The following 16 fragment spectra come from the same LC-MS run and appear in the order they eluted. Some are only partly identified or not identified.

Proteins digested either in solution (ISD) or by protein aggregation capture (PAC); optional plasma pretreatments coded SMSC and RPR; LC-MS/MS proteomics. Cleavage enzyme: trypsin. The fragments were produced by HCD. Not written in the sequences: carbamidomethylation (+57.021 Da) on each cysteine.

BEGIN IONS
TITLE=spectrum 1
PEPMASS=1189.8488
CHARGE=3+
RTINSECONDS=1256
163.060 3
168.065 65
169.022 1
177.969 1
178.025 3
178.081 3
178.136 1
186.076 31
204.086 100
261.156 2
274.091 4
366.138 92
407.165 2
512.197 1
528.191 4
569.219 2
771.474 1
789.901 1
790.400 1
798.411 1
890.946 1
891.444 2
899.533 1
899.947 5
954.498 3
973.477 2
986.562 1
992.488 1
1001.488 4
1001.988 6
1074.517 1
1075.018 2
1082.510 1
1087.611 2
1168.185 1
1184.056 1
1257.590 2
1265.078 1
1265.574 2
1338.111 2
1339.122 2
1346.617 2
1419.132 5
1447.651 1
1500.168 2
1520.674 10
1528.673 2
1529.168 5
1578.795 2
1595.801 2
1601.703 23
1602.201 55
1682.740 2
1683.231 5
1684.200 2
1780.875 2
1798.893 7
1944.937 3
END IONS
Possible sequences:
1. EAGN[Glycan:HexNAc5Hex5Fuc1]HTSGAGLVQINK | probable, 90%
PTMs: an N-glycan of composition HexNAc5Hex5Fuc1 on N4
Molecular formula: C142H235N27O78
Cleavages seen: 5 of 15
Fragment matches:
| m/z | ion |
|---|---|
| 168.065 | oxonium HexNAc-2H2O |
| 186.076 | oxonium HexNAc-H2O |
| 204.086 | oxonium HexNAc |
| 261.156 | y2 |
| 366.138 | oxonium HexHexNAc |
| 512.197 | oxonium HexHexNAcFuc |
| 528.191 | oxonium Hex2HexNAc |
| 771.474 | y7 |
| 798.411 | Y0^2 |
| 899.533 | y9 |
| 899.947 | Y1^2 |
| 986.562 | y10 |
| 1001.488 | Y2^2 |
| 1001.988 | Y2^2 iso1 |
| 1074.517 | Y2+Fuc^2 |
| 1075.018 | Y2+Fuc^2 iso1 |
| 1082.510 | Y3^2 |
| 1087.611 | y11 |
| 1595.801 | Y0 |
| 1798.893 | Y1 |
| 1944.937 | Y1+Fuc |

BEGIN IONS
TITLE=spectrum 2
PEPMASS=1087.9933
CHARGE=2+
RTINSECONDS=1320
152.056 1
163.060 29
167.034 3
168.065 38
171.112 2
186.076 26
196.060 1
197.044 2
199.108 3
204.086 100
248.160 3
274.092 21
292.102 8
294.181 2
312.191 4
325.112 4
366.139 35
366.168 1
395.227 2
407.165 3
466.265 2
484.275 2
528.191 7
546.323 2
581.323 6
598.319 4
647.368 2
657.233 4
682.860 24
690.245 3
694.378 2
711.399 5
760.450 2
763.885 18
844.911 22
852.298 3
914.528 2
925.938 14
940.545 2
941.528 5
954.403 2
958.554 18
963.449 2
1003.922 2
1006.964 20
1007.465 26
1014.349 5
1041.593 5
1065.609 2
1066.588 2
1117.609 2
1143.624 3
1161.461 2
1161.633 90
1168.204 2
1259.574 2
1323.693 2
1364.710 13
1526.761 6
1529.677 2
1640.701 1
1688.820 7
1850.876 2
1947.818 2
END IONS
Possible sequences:
1. TPLTANITK plus an N-glycan near 1216 Da; its composition is open | probable, 90%
Fragment matches:
| m/z | ion |
|---|---|
| 168.065 | oxonium HexNAc-2H2O |
| 171.112 | a2 |
| 186.076 | oxonium HexNAc-H2O |
| 199.108 | b2 |
| 204.086 | oxonium HexNAc |
| 248.160 | y2 |
| 294.181 | b3-H2O |
| 312.191 | b3 |
| 366.139 | oxonium HexHexNAc |
| 395.227 | b4-H2O |
| 466.265 | b5-H2O |
| 484.275 | b5 |
| 528.191 | oxonium Hex2HexNAc |
| 546.323 | y5 |
| 581.323 | Y1^2 |
| 598.319 | b6 |
| 647.368 | y6 |
| 682.860 | Y2^2 |
| 694.378 | b7-NH3 |
| 711.399 | b7 |
| 760.450 | y7 |
| 763.885 | Y3^2 |
| 844.911 | Y4^2 |
| 925.938 | Y5^2 |
| 958.554 | Y0 |
| 1161.633 | Y1 |
| 1364.710 | Y2 |
| 1526.761 | Y3 |
| 1688.820 | Y4 |
| 1850.876 | Y5 |

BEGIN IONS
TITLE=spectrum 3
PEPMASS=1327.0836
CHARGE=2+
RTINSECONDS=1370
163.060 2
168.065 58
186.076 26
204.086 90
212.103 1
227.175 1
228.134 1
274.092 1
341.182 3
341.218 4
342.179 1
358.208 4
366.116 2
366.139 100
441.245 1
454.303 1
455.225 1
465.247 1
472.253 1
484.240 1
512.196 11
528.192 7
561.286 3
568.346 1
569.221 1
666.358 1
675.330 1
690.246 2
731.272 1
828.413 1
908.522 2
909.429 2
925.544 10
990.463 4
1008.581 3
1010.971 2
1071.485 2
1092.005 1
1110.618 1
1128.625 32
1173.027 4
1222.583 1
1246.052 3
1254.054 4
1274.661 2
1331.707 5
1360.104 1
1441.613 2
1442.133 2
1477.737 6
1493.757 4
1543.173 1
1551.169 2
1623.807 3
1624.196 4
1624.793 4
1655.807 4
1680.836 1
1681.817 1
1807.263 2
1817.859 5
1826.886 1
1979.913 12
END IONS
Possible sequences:
1. LLNINPN[Glycan:HexNAc3Hex6Fuc1]K | probable, 90%
PTMs: an N-glycan of composition HexNAc3Hex6Fuc1 on N7
Molecular formula: C107H181N15O61
Cleavages seen: 4 of 7
Fragment matches:
| m/z | ion |
|---|---|
| 168.065 | oxonium HexNAc-2H2O |
| 186.076 | oxonium HexNAc-H2O |
| 204.086 | oxonium HexNAc |
| 212.103 | int. NP |
| 227.175 | b2 |
| 228.134 | int. LN |
| 341.182 | y3-NH3 |
| 341.218 | b3 |
| 342.179 | int. NIN |
| 358.208 | y3 |
| 366.139 | oxonium HexHexNAc |
| 454.303 | b4 |
| 455.225 | y4-NH3 |
| 472.253 | y4 |
| 512.196 | oxonium HexHexNAcFuc |
| 528.192 | oxonium Hex2HexNAc |
| 568.346 | b5 |
| 666.358 | Y2^2 |
| 828.413 | Y4^2 |
| 909.429 | Y5^2 |
| 925.544 | Y0 |
| 1128.625 | Y1 |
| 1331.707 | Y2 |
| 1493.757 | Y3 |
| 1655.807 | Y4 |
| 1817.859 | Y5 |

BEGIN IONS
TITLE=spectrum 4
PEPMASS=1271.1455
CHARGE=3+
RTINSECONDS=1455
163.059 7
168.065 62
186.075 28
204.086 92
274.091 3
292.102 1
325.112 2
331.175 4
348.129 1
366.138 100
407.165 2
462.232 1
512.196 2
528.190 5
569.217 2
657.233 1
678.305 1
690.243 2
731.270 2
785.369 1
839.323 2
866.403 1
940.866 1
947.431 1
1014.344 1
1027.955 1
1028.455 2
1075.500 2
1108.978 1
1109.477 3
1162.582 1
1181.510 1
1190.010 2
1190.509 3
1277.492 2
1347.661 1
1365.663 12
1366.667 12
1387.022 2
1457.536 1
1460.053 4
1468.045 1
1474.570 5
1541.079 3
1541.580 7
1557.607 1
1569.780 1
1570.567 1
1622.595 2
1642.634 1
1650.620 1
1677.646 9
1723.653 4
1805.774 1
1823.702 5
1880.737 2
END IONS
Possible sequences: no confident match

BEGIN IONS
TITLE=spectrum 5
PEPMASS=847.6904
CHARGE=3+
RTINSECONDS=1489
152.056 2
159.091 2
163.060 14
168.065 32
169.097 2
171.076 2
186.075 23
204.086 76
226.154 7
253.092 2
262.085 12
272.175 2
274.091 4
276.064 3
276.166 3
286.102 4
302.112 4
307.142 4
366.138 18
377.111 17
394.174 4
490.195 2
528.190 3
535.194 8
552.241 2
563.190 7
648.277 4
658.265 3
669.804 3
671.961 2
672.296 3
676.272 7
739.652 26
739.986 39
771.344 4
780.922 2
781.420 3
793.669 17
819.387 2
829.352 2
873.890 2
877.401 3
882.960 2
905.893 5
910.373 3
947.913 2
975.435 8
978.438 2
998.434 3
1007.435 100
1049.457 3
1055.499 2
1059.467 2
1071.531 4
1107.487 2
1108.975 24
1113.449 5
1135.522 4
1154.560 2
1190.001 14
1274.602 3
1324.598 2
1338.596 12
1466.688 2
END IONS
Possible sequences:
1. TCDWLPKPN[Glycan:HexNAc2Hex2]M[Oxidation]SASCK | probable, 90%
PTMs: an N-glycan of composition HexNAc2Hex2 on N9 and oxidation on M10
Molecular formula: C103H165N23O45S3
Cleavages seen: 8 of 14
Fragment matches:
| m/z | ion |
|---|---|
| 159.091 | imm. W |
| 168.065 | oxonium HexNAc-2H2O |
| 186.075 | oxonium HexNAc-H2O |
| 204.086 | oxonium HexNAc |
| 226.154 | int. PK |
| 262.085 | b2 |
| 276.064 | int. CD |
| 302.112 | int. DW |
| 307.142 | y2 |
| 366.138 | oxonium HexHexNAc |
| 377.111 | b3 |
| 394.174 | y3 |
| 528.190 | oxonium Hex2HexNAc |
| 535.194 | a4 |
| 552.241 | y5 |
| 563.190 | b4 |
| 648.277 | a5 |
| 658.265 | b5-H2O |
| 671.961 | Y1^3 |
| 672.296 | Y1^3 iso1 |
| 676.272 | b5 |
| 739.652 | Y2^3 |
| 739.986 | Y2^3 iso1 |
| 793.669 | Y3^3 |
| 905.893 | Y0^2 |
| 910.373 | y8 |
| 1007.435 | Y1^2 |
| 1108.975 | Y2^2 |
| 1135.522 | y10 |
| 1190.001 | Y3^2 |

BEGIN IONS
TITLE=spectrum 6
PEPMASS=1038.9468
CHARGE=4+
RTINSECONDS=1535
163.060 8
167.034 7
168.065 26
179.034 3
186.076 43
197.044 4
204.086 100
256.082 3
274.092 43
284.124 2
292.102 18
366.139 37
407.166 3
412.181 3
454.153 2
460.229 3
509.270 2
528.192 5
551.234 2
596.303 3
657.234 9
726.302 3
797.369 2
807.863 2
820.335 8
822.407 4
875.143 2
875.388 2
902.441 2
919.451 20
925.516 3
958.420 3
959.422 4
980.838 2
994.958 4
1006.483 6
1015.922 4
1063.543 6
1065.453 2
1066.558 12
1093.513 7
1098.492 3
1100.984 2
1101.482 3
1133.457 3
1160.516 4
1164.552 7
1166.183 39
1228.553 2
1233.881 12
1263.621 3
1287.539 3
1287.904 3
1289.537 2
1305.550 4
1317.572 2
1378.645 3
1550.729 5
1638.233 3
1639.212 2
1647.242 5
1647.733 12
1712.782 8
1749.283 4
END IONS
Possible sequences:
1. EFHHGPDPTDTAPGEQAQDVASSPPESSFQK and O-linked sugar of composition HexNAc2Hex1NeuAc1 (+859.307 Da), position not fixed by the fragments | probable, 90%
Fragment matches:
| m/z | ion |
|---|---|
| 168.065 | oxonium HexNAc-2H2O |
| 186.076 | oxonium HexNAc-H2O |
| 204.086 | oxonium HexNAc |
| 274.092 | oxonium NeuAc-H2O |
| 284.124 | int. PGE |
| 292.102 | oxonium NeuAc |
| 366.139 | oxonium HexHexNAc |
| 407.166 | int. HGPD |
| 412.181 | b11^3 |
| 460.229 | y8^2 |
| 509.270 | y4 |
| 551.234 | b4 |
| 596.303 | y5 |
| 657.234 | oxonium HexHexNAcNeuAc |
| 820.335 | b7 |
| 822.407 | y7 |
| 919.451 | y8 |
| 958.420 | b18^2 |
| 994.958 | y19^2 |
| 1006.483 | y9 |
| 1015.922 | b19^2 |
| 1065.453 | b20^2 |
| 1093.513 | y10 |
| 1098.492 | Y0^3 |
| 1100.984 | b21^2 |
| 1101.482 | b21^2 iso1 |
| 1133.457 | b10 |
| 1164.552 | y11 |
| 1166.183 | Y1^3 |
| 1228.553 | y24-H2O^2 |
| 1263.621 | y12 |
| 1287.539 | b12-H2O |
| 1305.550 | b12 |
| 1378.645 | y13 |
| 1647.242 | Y0^2 |
| 1647.733 | Y0^2 iso1 |

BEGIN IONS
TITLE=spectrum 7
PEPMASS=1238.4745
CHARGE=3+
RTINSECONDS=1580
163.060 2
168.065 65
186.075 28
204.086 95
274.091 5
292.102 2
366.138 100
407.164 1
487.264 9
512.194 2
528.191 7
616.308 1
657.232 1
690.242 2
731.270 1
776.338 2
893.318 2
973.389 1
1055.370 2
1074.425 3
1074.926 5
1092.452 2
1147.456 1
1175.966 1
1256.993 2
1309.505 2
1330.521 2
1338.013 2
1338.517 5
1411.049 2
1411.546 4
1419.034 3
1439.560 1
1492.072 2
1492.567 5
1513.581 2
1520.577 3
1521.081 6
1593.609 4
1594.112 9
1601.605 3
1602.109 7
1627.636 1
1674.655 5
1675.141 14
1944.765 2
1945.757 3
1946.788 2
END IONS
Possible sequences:
1. GNFSTEGCGCVCEPGWK, glycosylated (about 1769 Da of glycan, composition uncertain) | probable, 90%
Fragment matches:
| m/z | ion |
|---|---|
| 168.065 | oxonium HexNAc-2H2O |
| 186.075 | oxonium HexNAc-H2O |
| 204.086 | oxonium HexNAc |
| 366.138 | oxonium HexHexNAc |
| 487.264 | y4 |
| 512.194 | oxonium HexHexNAcFuc |
| 528.191 | oxonium Hex2HexNAc |
| 616.308 | y5 |
| 776.338 | y6 |
| 1074.425 | Y1^2 |
| 1074.926 | Y1^2 iso1 |
| 1092.452 | y9 |
| 1147.456 | Y1+Fuc^2 |
| 1175.966 | Y2^2 |
| 1256.993 | Y3^2 |
| 1309.505 | y11 |
| 1338.013 | Y4^2 |
| 1338.517 | Y4^2 iso1 |
| 1419.034 | Y5^2 |
| 1944.765 | Y0 |
| 1945.757 | Y0 iso1 |

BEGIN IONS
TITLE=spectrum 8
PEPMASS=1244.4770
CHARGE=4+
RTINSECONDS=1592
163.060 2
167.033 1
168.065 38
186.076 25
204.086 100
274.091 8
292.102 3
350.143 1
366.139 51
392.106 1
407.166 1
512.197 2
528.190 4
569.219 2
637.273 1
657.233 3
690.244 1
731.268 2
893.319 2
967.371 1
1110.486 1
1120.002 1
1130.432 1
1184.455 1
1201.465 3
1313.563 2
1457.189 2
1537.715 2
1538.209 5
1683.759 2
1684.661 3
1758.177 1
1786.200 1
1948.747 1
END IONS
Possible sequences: no confident match

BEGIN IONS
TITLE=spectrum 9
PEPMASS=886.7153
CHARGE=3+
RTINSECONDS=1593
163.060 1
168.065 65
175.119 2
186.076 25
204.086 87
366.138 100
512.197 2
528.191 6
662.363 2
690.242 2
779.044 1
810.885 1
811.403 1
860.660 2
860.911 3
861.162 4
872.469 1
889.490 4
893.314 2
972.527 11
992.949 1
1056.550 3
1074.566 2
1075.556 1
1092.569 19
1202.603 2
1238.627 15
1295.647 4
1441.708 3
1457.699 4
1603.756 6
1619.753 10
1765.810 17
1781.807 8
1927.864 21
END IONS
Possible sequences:
1. N[Glycan:HexNAc4Hex5Fuc1]ISVMLGR | probable, 90%
PTMs: an N-glycan of composition HexNAc4Hex5Fuc1 on N1
Molecular formula: C105H180N16O60S
Cleavages seen: 2 of 7
Fragment matches:
| m/z | ion |
|---|---|
| 168.065 | oxonium HexNAc-2H2O |
| 175.119 | y1 |
| 186.076 | oxonium HexNAc-H2O |
| 204.086 | oxonium HexNAc |
| 366.138 | oxonium HexHexNAc |
| 512.197 | oxonium HexHexNAcFuc |
| 528.191 | oxonium Hex2HexNAc |
| 662.363 | y6 |
| 889.490 | Y0 |
| 1092.569 | Y1 |
| 1238.627 | Y1+Fuc |
| 1295.647 | Y2 |
| 1441.708 | Y2+Fuc |
| 1457.699 | Y3 |
| 1619.753 | Y4 |
| 1781.807 | Y5 |

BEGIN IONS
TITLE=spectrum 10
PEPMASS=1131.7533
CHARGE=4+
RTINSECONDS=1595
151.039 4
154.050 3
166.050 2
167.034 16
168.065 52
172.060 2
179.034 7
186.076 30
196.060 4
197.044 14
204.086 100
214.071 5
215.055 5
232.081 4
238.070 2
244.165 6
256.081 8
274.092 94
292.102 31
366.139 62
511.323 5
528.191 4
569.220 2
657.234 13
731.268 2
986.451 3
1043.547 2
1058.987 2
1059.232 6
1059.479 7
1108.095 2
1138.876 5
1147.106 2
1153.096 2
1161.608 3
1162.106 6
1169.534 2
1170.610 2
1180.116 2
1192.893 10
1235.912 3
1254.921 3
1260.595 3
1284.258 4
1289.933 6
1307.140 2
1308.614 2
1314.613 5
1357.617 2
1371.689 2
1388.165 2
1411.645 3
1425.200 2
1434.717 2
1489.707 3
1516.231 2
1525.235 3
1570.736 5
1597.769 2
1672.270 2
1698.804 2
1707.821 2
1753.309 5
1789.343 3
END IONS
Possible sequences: no reliable match

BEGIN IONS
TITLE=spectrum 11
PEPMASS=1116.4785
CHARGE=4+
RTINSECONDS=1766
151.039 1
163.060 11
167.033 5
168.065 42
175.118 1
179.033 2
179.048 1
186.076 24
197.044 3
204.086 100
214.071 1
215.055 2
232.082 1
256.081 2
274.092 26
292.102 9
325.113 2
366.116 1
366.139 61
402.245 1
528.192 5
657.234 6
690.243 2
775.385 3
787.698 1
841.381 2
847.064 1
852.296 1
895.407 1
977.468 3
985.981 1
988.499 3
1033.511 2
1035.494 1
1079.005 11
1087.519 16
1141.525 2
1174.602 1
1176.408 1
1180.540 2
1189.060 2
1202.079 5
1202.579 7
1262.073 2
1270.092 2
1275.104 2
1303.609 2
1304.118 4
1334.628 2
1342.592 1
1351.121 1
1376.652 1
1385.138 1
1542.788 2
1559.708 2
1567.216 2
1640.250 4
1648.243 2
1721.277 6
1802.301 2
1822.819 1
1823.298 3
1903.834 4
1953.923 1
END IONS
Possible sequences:
1. YQTLNCSVNVNCVNIR with an N-glycan of about 2508 Da, composition not settled, taking the precursor as the M+1 isotope peak | probable, 90%
Fragment matches:
| m/z | ion |
|---|---|
| 168.065 | oxonium HexNAc-2H2O |
| 175.118 | y1 |
| 186.076 | oxonium HexNAc-H2O |
| 204.086 | oxonium HexNAc |
| 366.139 | oxonium HexHexNAc |
| 402.245 | y3 |
| 528.192 | oxonium Hex2HexNAc |
| 775.385 | y6 |
| 841.381 | Y3^3 |
| 895.407 | Y4^3 |
| 977.468 | Y0^2 |
| 988.499 | y8 |
| 1079.005 | Y1^2 |
| 1174.602 | y10 |
| 1180.540 | Y2^2 |
| 1334.628 | y11 |
| 1342.592 | Y4^2 |
| 1953.923 | Y0 |

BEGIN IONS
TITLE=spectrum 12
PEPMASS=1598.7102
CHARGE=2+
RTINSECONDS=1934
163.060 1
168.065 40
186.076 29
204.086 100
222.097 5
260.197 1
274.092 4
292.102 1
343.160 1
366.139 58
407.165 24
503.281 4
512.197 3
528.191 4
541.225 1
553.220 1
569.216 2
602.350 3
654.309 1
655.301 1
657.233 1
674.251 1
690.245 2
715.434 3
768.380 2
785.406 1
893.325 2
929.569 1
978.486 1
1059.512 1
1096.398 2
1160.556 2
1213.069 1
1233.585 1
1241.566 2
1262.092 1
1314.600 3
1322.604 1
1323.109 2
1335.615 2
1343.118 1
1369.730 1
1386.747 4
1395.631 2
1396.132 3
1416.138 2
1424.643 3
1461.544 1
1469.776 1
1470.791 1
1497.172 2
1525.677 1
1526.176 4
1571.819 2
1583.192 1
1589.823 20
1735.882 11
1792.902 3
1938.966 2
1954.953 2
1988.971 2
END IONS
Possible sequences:
1. EVNDTLLVNELK, glycosylated (about 1810 Da of glycan, composition uncertain) | probable, 90%
Fragment matches:
| m/z | ion |
|---|---|
| 168.065 | oxonium HexNAc-2H2O |
| 186.076 | oxonium HexNAc-H2O |
| 204.086 | oxonium HexNAc |
| 260.197 | y2 |
| 343.160 | b3 |
| 366.139 | oxonium HexHexNAc |
| 503.281 | y4 |
| 512.197 | oxonium HexHexNAcFuc |
| 528.191 | oxonium Hex2HexNAc |
| 541.225 | b5-H2O |
| 602.350 | y5 |
| 654.309 | b6-H2O |
| 715.434 | y6 |
| 768.380 | b7-NH3 |
| 785.406 | b7 |
| 929.569 | y8 |
| 1386.747 | Y0 |
| 1589.823 | Y1 |
| 1735.882 | Y1+Fuc |
| 1792.902 | Y2 |
| 1938.966 | Y2+Fuc |
| 1954.953 | Y3 |

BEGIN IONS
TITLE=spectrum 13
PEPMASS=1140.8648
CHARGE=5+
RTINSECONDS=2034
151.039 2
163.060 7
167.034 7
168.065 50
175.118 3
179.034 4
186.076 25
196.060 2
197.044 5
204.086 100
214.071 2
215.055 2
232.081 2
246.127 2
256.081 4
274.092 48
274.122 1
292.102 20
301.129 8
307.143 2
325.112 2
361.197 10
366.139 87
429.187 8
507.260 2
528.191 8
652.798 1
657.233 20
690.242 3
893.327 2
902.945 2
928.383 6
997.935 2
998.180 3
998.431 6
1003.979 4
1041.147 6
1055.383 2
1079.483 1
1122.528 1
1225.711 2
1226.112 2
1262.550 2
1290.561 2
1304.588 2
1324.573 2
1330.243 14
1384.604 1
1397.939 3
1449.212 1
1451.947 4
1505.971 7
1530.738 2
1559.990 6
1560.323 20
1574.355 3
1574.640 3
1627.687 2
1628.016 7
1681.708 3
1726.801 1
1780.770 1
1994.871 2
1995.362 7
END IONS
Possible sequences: no reliable match

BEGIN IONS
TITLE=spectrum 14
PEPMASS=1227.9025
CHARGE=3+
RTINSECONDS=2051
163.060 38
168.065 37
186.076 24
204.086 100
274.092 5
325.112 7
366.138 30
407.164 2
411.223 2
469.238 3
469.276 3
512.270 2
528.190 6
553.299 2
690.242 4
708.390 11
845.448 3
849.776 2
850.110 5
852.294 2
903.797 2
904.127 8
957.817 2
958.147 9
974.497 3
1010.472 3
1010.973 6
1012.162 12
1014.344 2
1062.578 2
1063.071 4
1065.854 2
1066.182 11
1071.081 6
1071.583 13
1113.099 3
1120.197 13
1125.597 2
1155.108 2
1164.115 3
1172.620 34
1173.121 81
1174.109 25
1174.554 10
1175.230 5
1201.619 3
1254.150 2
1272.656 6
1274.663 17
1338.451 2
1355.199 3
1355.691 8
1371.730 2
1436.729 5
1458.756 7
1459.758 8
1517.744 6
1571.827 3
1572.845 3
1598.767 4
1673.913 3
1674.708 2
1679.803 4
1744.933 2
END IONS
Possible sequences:
1. GILNATISVAEINHPVTTYK, glycosylated (about 1541 Da of glycan, composition uncertain) | probable, 90%
Fragment matches:
| m/z | ion |
|---|---|
| 168.065 | oxonium HexNAc-2H2O |
| 186.076 | oxonium HexNAc-H2O |
| 204.086 | oxonium HexNAc |
| 366.138 | oxonium HexHexNAc |
| 411.223 | y3 |
| 469.276 | b5 |
| 512.270 | y4 |
| 528.190 | oxonium Hex2HexNAc |
| 553.299 | b6-NH3 |
| 708.390 | y6 |
| 845.448 | y7 |
| 849.776 | Y2^3 |
| 850.110 | Y2^3 iso1 |
| 903.797 | Y3^3 |
| 957.817 | Y4^3 |
| 1071.081 | Y0^2 |
| 1071.583 | Y0^2 iso1 |
| 1172.620 | Y1^2 |
| 1173.121 | Y1^2 iso1 |
| 1201.619 | y10 |
| 1272.656 | y11 |
| 1371.730 | y12 |
| 1458.756 | y13 |
| 1459.758 | y13 iso1 |
| 1571.827 | y14 |

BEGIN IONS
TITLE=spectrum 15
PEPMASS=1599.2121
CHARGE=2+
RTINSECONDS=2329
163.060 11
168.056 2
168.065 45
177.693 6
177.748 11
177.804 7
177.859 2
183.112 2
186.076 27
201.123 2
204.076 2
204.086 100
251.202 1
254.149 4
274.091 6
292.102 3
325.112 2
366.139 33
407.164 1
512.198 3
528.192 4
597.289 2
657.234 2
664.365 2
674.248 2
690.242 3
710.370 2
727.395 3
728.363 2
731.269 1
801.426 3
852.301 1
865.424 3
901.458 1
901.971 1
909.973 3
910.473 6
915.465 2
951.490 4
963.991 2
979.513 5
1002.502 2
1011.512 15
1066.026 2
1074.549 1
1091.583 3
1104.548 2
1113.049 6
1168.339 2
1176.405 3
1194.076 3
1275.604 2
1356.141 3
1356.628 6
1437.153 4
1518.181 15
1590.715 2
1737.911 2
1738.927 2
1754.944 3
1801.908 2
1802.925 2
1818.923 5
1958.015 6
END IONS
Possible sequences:
1. LSALDNLLNHSSM[Oxidation]FLK with an N-glycan of about 1378 Da, composition not settled | probable, 90%
Fragment matches:
| m/z | ion |
|---|---|
| 168.065 | oxonium HexNAc-2H2O |
| 183.112 | b2-H2O |
| 186.076 | oxonium HexNAc-H2O |
| 201.123 | b2 |
| 204.086 | oxonium HexNAc |
| 254.149 | b3-H2O |
| 366.139 | oxonium HexHexNAc |
| 528.192 | oxonium Hex2HexNAc |
| 597.289 | b6-NH3 |
| 664.365 | y6-CH4SO |
| 710.370 | b7-NH3 |
| 727.395 | b7 |
| 728.363 | y6 |
| 801.426 | y7-CH4SO |
| 865.424 | y7 |
| 909.973 | Y0^2 |
| 910.473 | Y0^2 iso1 |
| 915.465 | y8-CH4SO |
| 1011.512 | Y1^2 |
| 1074.549 | b10-NH3 |
| 1091.583 | b10 |
| 1113.049 | Y2^2 |
| 1194.076 | Y3^2 |
| 1356.141 | Y5^2 |
| 1818.923 | Y0 |

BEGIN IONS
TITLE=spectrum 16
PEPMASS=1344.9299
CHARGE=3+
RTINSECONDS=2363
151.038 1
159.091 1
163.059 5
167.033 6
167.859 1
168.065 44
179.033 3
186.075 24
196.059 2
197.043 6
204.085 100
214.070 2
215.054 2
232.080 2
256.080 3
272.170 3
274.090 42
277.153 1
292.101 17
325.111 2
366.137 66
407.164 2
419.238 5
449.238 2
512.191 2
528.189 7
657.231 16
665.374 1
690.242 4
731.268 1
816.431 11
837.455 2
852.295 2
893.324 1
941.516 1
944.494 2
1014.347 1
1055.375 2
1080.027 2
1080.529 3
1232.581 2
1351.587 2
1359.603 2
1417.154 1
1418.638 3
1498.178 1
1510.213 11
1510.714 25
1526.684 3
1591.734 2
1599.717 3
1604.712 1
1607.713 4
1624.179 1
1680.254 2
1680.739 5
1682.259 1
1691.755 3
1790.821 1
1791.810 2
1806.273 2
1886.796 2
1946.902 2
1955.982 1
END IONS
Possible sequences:
1. IYVLDGTQNDTAFVFPR with an N-glycan of about 2077 Da, composition not settled | probable, 90%
Fragment matches:
| m/z | ion |
|---|---|
| 168.065 | oxonium HexNAc-2H2O |
| 186.075 | oxonium HexNAc-H2O |
| 204.085 | oxonium HexNAc |
| 272.170 | y2 |
| 277.153 | b2 |
| 366.137 | oxonium HexHexNAc |
| 419.238 | y3 |
| 512.191 | oxonium HexHexNAcFuc |
| 528.189 | oxonium Hex2HexNAc |
| 665.374 | y5 |
| 837.455 | y7 |
| 1080.027 | Y1^2 |
| 1080.529 | Y1^2 iso1 |
| 1955.982 | Y0 |